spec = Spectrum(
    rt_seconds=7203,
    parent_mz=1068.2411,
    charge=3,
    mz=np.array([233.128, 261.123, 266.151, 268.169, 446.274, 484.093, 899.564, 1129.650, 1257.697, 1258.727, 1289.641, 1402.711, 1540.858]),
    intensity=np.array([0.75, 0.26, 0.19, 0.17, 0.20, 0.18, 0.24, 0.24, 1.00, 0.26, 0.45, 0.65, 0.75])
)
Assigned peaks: internal PY-28 233.128, internal PY 261.123, b3-18 268.169, y4 446.274, y8 899.564, y10 1129.650, y12 1257.697, b13 1289.641, b14 1402.711, y15 1540.858
ID: ITAPDGLHGANIELPYPSVGATEQVLLTAVR
ID confidence: tentative, 60%
Lower-ranked matches: none close
Precursor neutral mass: 3201.701 Da

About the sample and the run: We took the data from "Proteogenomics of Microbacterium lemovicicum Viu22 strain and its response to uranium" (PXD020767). The sample was prepared from Microbacterium sp. LEw-1055. Experimental condition: strain: Viu22. Cleaved with trypsin. Run on Q Exactive HF.